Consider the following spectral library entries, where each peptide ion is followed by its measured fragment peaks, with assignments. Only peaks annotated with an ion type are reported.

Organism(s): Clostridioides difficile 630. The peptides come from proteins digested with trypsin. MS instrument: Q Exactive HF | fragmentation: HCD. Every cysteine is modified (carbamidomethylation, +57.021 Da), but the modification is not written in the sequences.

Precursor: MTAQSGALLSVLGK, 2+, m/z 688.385
101.071 14 immonium Q
104.053 21 immonium M
129.103 22 y(1)-H2O
130.087 5 y(1)-NH3
145.097 10 int TA-CO
147.113 13 y(1)
155.082 3 int TA-H2O
173.092 14 int TA
186.124 4 y(2)-H2O
198.088 4 int QS-H2O
200.103 26 int AQ
201.123 8 int LS
204.134 41 y(2)
205.101 50 a(2)
215.085 58 b(2)-H2O
216.097 10 int QS
233.096 45 b(2)
286.122 42 b(3)-H2O
301.150 13 int TAQ
317.219 46 y(3)
329.183 11 int SGAL
416.287 17 y(4)
432.191 8 b(4)
503.320 46 y(5)
527.813 17 y(11)-H2O^2
616.404 29 y(6)
729.489 29 y(7)
800.519 9 y(8)
857.546 49 y(9)
926.569 3 y(10)-H2O
944.577 100 y(10)
1055.616 23 y(11)-NH3
1072.641 13 y(11)
1126.653 4 y(12)-NH3
1143.674 25 y(12)
1244.727 8 y(13)
P(correct): 99%

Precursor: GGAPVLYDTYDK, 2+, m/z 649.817
129.103 76 y(1)-H2O
130.087 15 y(1)-NH3
136.076 37 immonium Y
147.113 25 y(1)
186.088 15 b(3)
244.130 8 y(2)-H2O
262.141 17 y(2)
310.212 12 int PVL
362.136 8 int YDT-H2O
380.146 10 int YDT
425.204 11 y(3)
526.251 25 y(4)
557.284 11 y(9)^2
641.278 22 y(5)
804.340 45 y(6)
917.426 100 y(7)
1016.492 32 y(8)
1113.555 21 y(9)
P(correct): 99%

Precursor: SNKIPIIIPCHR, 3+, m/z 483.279
110.072 11 immonium H
175.119 16 y(1)
183.149 9 int IP-CO
211.144 7 int IP
270.660 1 b(5)^2
285.135 19 y(4)^2
295.149 2 y(2)-NH3
312.176 5 y(2)
313.151 2 b(3)-NH3
324.227 6 int IPI
330.176 5 b(3)
425.251 5 b(4)-H2O
426.239 2 b(4)-NH3
443.262 23 b(4)
452.322 1 int KIPI
472.210 7 y(3)
540.313 9 b(5)
552.235 7 y(4)-NH3
569.262 100 y(4)
625.407 3 a(6)
635.385 2 b(6)-H2O
653.399 29 b(6)
682.344 15 y(5)
738.491 5 a(7)
749.457 2 b(7)-NH3
766.487 15 b(7)
795.433 12 y(6)
P(correct): 98%

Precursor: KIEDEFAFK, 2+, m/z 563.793
101.108 3 a(1)
120.081 45 immonium F
129.103 100 y(1)-H2O
130.087 25 y(1)-NH3
147.113 25 y(1)
191.119 2 int FA-CO
214.192 3 a(2)
219.113 2 int FA
224.176 2 b(2)-H2O
225.160 2 b(2)-NH3
242.186 3 b(2)
276.171 3 y(2)-H2O
277.118 2 int EF
294.181 21 y(2)
348.156 2 int EFA
353.218 2 b(3)-H2O
356.108 2 int EDE-H2O
358.160 1 int IED
365.218 9 y(3)
374.120 3 int EDE
392.147 3 int DEF
463.183 5 int DEFA
512.285 8 y(4)
521.188 3 int EDEF
555.279 7 precursor-NH3^2
597.284 2 b(5)-H2O
641.329 7 y(5)
756.355 9 y(6)
762.366 5 b(6)
805.406 3 a(7)
833.410 9 b(7)
867.395 7 y(7)-H2O
885.399 39 y(7)
980.469 5 b(8)
998.484 25 y(8)
P(correct): 99%

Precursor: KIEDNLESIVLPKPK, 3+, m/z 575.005
102.056 25 immonium E
129.103 59 y(1)-H2O
130.087 10 y(1)-NH3
147.113 12 y(1)
173.129 29 int SI-CO
185.165 15 int IV-CO
200.140 14 int NL-CO
201.123 16 int SI
211.144 4 int LP
213.160 12 int IV
226.155 100 y(2)-H2O
228.135 4 int NL
244.166 94 y(2)
300.194 9 int SIV
339.240 13 int LPK
371.230 4 b(3)
372.262 9 y(3)
456.231 4 b(8)-H2O^2
465.235 5 b(8)^2
469.314 100 y(4)
472.204 4 int IEDN
486.256 9 b(4)
582.399 52 y(5)
583.275 24 b(5)-NH3
600.299 25 b(5)
681.467 69 y(6)
696.358 12 b(6)-NH3
713.385 27 b(6)
794.555 9 y(7)
842.432 19 b(7)
881.587 34 y(8)
911.445 34 b(8)-H2O
929.452 34 b(8)
1024.535 9 b(9)-H2O
1042.551 25 b(9)
P(correct): 99%

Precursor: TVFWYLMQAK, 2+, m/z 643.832
101.072 9 immonium Q
120.081 48 immonium F
129.103 15 y(1)-H2O
130.087 4 y(1)-NH3
136.076 10 immonium Y
147.113 7 y(1)
159.092 34 immonium W
173.129 100 a(2)
201.124 40 b(2)
218.150 8 y(2)
328.199 7 y(3)-H2O
329.183 4 y(3)-NH3
346.209 8 y(3)
348.192 7 b(3)
477.252 21 y(4)
497.221 9 int FWY
536.257 3 int YLMQ
590.336 17 y(5)
753.398 39 y(6)
939.482 19 y(7)
1086.546 20 y(8)
P(correct): 99%